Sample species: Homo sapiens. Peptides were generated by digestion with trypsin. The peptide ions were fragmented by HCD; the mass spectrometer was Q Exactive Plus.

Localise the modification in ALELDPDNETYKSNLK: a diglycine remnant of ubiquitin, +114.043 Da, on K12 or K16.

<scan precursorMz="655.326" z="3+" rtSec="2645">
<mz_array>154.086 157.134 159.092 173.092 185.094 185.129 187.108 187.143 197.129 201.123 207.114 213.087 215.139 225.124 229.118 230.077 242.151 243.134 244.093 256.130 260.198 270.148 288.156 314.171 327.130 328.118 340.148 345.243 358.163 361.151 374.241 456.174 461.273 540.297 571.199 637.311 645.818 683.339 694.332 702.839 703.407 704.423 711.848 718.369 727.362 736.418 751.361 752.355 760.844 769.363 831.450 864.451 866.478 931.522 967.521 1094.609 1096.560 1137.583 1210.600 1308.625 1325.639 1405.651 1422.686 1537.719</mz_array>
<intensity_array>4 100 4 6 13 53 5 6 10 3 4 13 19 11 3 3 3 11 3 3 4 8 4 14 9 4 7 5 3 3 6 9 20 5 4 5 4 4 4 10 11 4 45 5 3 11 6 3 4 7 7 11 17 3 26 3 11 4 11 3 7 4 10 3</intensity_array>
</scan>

The site is K12, and the peptide is written ALELDPDNETYK(+114.04)SNLK. Fits K12, not K16: y2 at 260.198, y4 at 461.273 and b12 2+ at 752.355.

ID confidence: secure, 99%
Peak labels: {"260.198": "y2", "374.241": "y3", "461.273": "y4", "703.407": "y5", "866.478": "y6", "967.521": "y7", "1096.560": "y8", "1210.600": "y9", "1325.639": "y10", "1422.686": "y11", "711.848": "y11 2+", "1537.719": "y12", "769.363": "y12 2+", "185.129": "b2", "314.171": "b3", "752.355": "b12 2+", "1308.625": "y10-NH3", "1405.651": "y11-NH3", "702.839": "y11-H2O 2+", "760.844": "y12-NH3 2+", "157.134": "a2", "185.094": "int. DP-CO", "201.123": "int. LD-CO", "213.087": "int. DP", "215.139": "int. LE-CO", "225.124": "int. LE-H2O", "229.118": "int. LD", "230.077": "int. DN", "243.134": "int. LE", "244.093": "int. NE", "327.130": "int. PDN", "358.163": "int. ELD", "456.174": "int. PDNE"}